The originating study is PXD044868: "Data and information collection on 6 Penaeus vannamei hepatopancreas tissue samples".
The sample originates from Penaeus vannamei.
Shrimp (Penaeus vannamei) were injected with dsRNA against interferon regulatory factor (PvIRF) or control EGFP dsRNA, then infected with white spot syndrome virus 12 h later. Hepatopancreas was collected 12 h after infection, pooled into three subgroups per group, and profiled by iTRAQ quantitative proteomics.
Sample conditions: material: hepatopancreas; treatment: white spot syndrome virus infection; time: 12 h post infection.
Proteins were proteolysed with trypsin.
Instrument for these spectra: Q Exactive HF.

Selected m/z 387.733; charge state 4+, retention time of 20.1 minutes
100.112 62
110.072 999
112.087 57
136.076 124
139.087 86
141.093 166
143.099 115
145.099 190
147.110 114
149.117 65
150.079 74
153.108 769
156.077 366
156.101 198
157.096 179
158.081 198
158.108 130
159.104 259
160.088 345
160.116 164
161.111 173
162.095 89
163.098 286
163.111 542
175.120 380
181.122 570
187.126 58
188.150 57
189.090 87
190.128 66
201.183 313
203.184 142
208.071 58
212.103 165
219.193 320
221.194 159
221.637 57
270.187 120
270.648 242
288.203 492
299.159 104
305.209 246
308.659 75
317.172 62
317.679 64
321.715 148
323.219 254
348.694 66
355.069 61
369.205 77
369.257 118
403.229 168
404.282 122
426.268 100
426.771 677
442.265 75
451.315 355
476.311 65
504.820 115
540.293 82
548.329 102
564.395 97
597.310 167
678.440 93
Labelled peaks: 175.120 y1 +R; 288.203 y2 +L; 403.229 y3 +D; 540.293 y4 +H; 270.648 y4^2+; 597.310 y5 +G; 299.159 y5^2+; 348.694 y6^2+ +V; 369.257 b1^2+ +[iTRAQ8plex]-K[iTRAQ8plex]; 426.771 b2^2+ +D; 476.311 b3^2+ +V; 504.820 b4^2+ +G; 110.072 immonium H; 112.087 immonium R-NH3
Hits:
1. [iTRAQ8plex]-K[iTRAQ8plex]DVGHDLR (0.99)
Elemental formula: C53[13C]14H114N20[15N]2O19
Theoretical neutral mass: 1546.9041 Da
Bonds covered: 7 of 7
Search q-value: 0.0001
Precursor neutral mass: 1546.903 Da
Termini: one end was not made by the enzyme